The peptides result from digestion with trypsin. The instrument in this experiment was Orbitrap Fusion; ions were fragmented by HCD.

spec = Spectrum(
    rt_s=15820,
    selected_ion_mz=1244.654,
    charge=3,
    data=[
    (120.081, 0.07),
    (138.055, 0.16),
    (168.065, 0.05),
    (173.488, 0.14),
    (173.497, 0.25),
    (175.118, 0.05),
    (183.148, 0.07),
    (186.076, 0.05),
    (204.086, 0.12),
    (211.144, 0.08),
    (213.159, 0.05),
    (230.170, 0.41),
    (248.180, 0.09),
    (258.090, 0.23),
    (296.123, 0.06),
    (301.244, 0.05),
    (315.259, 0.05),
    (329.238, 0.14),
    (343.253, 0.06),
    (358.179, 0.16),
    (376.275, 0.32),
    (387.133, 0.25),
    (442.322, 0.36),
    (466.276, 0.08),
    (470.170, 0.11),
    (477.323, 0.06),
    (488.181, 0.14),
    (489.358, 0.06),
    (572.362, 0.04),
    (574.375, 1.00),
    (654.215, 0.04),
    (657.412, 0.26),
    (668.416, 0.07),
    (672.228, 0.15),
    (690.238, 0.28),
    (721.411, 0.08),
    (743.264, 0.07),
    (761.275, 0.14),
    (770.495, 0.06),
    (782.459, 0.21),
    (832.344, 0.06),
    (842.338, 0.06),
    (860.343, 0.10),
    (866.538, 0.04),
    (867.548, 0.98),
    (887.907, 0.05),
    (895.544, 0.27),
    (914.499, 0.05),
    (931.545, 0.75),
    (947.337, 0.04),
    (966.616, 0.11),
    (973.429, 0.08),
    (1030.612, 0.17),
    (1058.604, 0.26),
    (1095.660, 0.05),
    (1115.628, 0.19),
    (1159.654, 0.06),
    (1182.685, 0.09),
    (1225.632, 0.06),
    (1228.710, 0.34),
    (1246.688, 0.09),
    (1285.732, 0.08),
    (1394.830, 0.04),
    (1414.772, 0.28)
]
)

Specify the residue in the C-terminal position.
Lysine, written K.

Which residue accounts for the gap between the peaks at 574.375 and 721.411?
Difference 147.036, in line with methionine (M) with oxidation (residue mass 147.035).

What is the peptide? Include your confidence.
[+229.1629]-VLPENIYGIGEPC[+57.0215]ETSDAVLVSEVPLM[+15.9949]PTK[+229.1629], probability 99%

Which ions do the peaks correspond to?
int. LP-CO	183.148
int. LP	211.144
int. VL	213.159
whole tag	230.170
int. PC[+57.0215]	258.090
a(1)	301.244
b(1)	329.238
int. PLM[+15.9949]	358.179
y(1)	376.275
int. EPC[+57.0215]	387.133
b(2)	442.322
y(6) 2+	466.276
y(2)	477.323
int. PC[+57.0215]ET	488.181
y(3)	574.375
y(4)-CH4SO	657.412
b(4)	668.416
int. PC[+57.0215]ETSD	690.238
y(4)	721.411
y(5)-CH4SO	770.495
b(5)	782.459
a(6)	867.548
b(6)	895.544
y(6)	931.545
y(7)-CH4SO	966.616
y(7)	1030.612
b(7)	1058.604
y(8)-CH4SO	1095.660
b(8)	1115.628
y(8)	1159.654
y(9)-CH4SO	1182.685
b(9)	1228.710
y(9)	1246.688
b(10)	1285.732
b(11)	1414.772

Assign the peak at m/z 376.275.
The annotation at m/z 376.275 is y(1), which stands for the last residue (K), charge 1+.